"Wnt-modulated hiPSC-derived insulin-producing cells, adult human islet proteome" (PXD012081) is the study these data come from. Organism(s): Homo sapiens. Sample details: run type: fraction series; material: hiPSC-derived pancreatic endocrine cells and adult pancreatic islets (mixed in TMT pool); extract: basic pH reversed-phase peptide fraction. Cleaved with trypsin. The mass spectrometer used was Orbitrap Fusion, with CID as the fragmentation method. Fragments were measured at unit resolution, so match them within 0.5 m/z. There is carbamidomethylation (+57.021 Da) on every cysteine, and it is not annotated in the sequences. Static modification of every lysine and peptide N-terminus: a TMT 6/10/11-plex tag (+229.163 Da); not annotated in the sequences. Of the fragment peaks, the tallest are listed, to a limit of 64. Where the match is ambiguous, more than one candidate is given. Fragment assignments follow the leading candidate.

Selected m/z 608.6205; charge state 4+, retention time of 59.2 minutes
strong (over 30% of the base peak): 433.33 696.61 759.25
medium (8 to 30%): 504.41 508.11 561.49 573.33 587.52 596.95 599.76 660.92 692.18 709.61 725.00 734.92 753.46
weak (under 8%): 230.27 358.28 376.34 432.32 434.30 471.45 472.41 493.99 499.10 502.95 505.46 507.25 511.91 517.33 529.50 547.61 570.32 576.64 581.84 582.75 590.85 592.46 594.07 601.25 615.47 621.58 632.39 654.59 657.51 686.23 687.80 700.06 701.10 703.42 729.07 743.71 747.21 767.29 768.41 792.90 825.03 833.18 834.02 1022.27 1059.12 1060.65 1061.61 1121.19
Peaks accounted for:
y10(2+)	660.92
y11(2+) +P	709.61
y15(3+)	692.18
b1 +Q	358.28
b2 +L	471.45
b3 +V	570.32
b4 +S	657.51
b5(2+) +K	508.11
b9(2+)	700.06
b15(3+)	753.46
b10-NH3(2+) or b10-H2O(2+)	734.92
Best candidate: QLVSKPLSSSVSNNKR
Assignment confidence: confident, 99%
Modifications: only the fixed ones
Chemical formula: C97[13C]12H190N27[15N]3O31
Monoisotopic mass: 2430.4527 Da
Precursor mass error: +0.1 ppm
Cleavages seen: 8 of 15
Taxon: Homo sapiens
Order taken from the database: L7-S9, S10-K15